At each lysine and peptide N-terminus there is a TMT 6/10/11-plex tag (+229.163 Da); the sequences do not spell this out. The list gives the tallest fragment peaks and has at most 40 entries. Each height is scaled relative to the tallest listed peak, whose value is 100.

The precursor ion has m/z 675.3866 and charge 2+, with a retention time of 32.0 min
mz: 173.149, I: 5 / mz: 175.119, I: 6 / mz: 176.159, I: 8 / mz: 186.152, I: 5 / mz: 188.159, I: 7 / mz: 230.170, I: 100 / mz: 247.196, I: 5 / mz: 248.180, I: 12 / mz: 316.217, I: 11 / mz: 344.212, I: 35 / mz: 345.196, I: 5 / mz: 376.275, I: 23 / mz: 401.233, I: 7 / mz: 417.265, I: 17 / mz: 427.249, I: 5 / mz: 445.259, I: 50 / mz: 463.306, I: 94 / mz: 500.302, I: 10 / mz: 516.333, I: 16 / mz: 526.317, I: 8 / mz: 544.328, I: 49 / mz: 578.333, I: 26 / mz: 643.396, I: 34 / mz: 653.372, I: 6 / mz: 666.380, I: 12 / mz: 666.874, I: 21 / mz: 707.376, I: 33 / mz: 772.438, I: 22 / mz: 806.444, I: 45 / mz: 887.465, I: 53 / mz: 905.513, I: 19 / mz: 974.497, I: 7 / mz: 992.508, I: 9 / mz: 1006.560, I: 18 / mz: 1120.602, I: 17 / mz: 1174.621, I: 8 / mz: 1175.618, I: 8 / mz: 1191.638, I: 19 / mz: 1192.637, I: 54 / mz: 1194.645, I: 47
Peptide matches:
1. NTVVEDSK	very high
Molecular formula: C52[13C]8H102N12[15N]2O20
Explained intensity: 74%
Bond coverage: 7 of 7
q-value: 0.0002
Protein: Isoform C of 14-3-3 protein zeta (14-3-3zeta, P29310-3)
Location: 142-149
Protein's organism: Drosophila melanogaster
Measured neutral mass: 1348.759 Da
Residues the ladder does not order: none
Matched peaks: 230.170 = tag ion | 316.217 = a1 | 344.212 = b1 | 376.275 = y1 | 417.265 = a2 | 427.249 = b2-H2O | 445.259 = b2 | 463.306 = y2 | 516.333 = a3 | 526.317 = b3-H2O | 544.328 = b3 | 578.333 = y3 | 643.396 = b4 | 666.380 = prec-H2O 2+ | 666.874 = prec-NH3 2+ | 707.376 = y4 | 772.438 = b5 | 806.444 = y5 | 887.465 = b6 | 905.513 = y6 | 974.497 = b7 | 1006.560 = y7

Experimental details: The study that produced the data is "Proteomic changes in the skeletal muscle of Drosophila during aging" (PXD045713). In terms of species, the sample is from Drosophila melanogaster. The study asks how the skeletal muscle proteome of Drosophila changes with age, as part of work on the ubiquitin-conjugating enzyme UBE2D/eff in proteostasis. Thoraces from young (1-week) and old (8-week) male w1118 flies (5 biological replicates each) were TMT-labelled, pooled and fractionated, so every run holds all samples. Experimental condition: run type: fraction series; strain: w1118; material: thorax (skeletal muscle), male; mixed conditions: age 1 week and 8 weeks; fraction: 5. The protease used was trypsin. Fragmentation by HCD; spectra measured on Orbitrap Fusion.